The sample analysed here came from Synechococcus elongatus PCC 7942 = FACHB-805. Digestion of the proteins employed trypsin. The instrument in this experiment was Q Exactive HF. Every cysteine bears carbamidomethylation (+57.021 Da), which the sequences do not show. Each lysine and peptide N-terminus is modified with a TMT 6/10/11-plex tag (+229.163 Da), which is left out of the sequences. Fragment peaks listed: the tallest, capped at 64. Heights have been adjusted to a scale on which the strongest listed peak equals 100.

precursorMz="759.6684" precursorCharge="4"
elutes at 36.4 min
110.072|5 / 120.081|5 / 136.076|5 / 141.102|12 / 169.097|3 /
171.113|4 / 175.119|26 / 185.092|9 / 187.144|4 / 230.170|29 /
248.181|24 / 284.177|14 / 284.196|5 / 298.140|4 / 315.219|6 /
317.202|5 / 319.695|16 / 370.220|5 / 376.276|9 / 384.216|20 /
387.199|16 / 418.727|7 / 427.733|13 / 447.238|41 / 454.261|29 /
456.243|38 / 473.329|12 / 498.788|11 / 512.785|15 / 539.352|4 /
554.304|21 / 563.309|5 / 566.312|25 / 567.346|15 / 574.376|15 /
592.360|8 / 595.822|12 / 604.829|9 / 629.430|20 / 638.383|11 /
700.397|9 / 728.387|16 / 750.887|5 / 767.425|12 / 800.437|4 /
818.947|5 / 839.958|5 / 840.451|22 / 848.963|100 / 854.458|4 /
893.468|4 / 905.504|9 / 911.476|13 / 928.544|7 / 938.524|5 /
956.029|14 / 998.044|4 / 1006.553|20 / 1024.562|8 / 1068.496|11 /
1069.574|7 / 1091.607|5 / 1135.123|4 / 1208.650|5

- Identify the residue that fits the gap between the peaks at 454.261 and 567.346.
  Spacing 113.085 -> leucine or isoleucine (L/I), residue mass 113.084.

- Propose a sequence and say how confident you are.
  SHLAESGLTTIPAESEVRPSDRPK (confidence 99%)

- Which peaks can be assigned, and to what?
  [(376.276, "y1"), (473.329, "y2"), (629.430, "y3"), (315.219, "y3^2"), (928.544, "y6"), (592.360, "y8^2"), (700.397, "y10^2"), (800.437, "y12^2"), (848.963, "y13^2"), (566.312, "y13^3"), (905.504, "y14^2"), (956.029, "y15^2"), (1006.553, "y16^2"), (1091.607, "y18^2"), (1135.123, "y19^2"), (317.202, "b1"), (454.261, "b2"), (567.346, "b3"), (284.177, "b3^2"), (638.383, "b4"), (319.695, "b4^2"), (767.425, "b5"), (384.216, "b5^2"), (854.458, "b6"), (427.733, "b6^2"), (911.476, "b7"), (456.243, "b7^2"), (1024.562, "b8"), (512.785, "b8^2"), (563.309, "b9^2"), (818.947, "b14^2"), (839.958, "y13-H2O^2"), (840.451, "y13-NH3^2"), (998.044, "y16-NH3^2"), (418.727, "b6-H2O^2"), (893.468, "b7-H2O"), (447.238, "b7-H2O^2"), (554.304, "b9-H2O^2"), (1208.650, "b10-H2O"), (604.829, "b10-H2O^2"), (539.352, "a3"), (141.102, "PA-CO internal"), (169.097, "PA internal"), (171.113, "GL internal"), (185.092, "PS internal"), (298.140, "PAE internal"), (110.072, "imm(H)"), (230.170, "cleaved tag")]

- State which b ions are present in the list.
  b1, b2, b3, b4, b5, b6, b7, b8, b9 and b14.

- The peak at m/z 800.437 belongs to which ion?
  The peak at m/z 800.437 is assigned to y12^2, which represents the last 12 residues (AESEVRPSDRPK), charge 2+.